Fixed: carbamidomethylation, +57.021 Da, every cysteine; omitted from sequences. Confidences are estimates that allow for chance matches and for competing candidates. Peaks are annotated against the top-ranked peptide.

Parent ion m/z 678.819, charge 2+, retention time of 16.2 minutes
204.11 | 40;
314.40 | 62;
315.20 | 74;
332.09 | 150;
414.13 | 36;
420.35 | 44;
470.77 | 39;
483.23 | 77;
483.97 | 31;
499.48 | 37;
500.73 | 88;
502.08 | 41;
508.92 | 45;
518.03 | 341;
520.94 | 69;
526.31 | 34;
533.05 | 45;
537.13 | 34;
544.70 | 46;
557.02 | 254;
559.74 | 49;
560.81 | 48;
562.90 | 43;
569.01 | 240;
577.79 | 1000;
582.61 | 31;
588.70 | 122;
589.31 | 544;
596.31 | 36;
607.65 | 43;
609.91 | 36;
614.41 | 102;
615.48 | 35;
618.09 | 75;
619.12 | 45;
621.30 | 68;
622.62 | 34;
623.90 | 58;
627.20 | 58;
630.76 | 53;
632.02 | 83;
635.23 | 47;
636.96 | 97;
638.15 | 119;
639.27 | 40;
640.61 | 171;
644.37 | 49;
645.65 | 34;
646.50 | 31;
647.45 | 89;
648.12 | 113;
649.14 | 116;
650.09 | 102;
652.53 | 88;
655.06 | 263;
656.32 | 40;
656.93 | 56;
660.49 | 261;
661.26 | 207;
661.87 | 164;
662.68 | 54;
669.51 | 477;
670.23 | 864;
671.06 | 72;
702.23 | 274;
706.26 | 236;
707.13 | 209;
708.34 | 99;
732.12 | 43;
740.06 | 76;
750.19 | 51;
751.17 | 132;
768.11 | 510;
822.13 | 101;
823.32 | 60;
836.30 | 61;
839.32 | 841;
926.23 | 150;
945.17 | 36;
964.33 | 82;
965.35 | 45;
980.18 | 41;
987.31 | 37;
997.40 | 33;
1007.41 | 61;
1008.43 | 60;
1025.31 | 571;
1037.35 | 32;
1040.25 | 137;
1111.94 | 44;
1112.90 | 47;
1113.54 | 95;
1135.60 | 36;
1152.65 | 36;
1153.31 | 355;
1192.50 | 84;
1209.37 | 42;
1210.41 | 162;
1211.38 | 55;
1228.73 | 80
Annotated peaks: y(2) +GK = 204.11; y(3) +Q = 332.09; y(5) +AW = 589.31; y(6) +I = 702.23; y(7) +H = 839.32; y(8) +S = 926.23; y(9) +N = 1040.25; y(10)++ +N = 577.79; b(6) = 655.06; b(7) +I = 768.11; b(9) +AW = 1025.31; b(10) +Q = 1153.31; b(11) +G = 1210.41; b(4)-NH3 = 414.13; b(6)-NH3 = 638.15; b(7)-H2O = 750.19; b(7)-NH3 = 751.17; b(5) or y(4) = 518.03; parent-H2O++ = 669.51; b(6)-NH3 iso1 = 639.27; b(11) iso1 = 1211.38
Top hit: SDNNSHIAWQGK
Conf.: confident
Mods: none
Share of listed intensity explained: 48%
Bonds covered: 9 of 11
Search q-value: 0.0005
Protein: Glycosyltransferase involved in cell wall biosynthesis (C8U37_10241, A0A2T5IQ42)
Location: 314-325
Order not fixed by the main ion series: S1-D2, A8-W9

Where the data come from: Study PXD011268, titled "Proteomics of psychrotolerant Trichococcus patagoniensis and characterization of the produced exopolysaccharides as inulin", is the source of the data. This one is from Trichococcus patagoniensis. Sample conditions: strain: DSM 18806T; material: cells; treatment: growth at 30 °C; extract: French press lysate, in-gel tryptic digest; fraction: gel slice b. Protein digestion was performed with trypsin. Fragmentation by CID; spectra measured on LTQ Orbitrap. Fragments were measured at unit resolution, so match them within 0.5 m/z.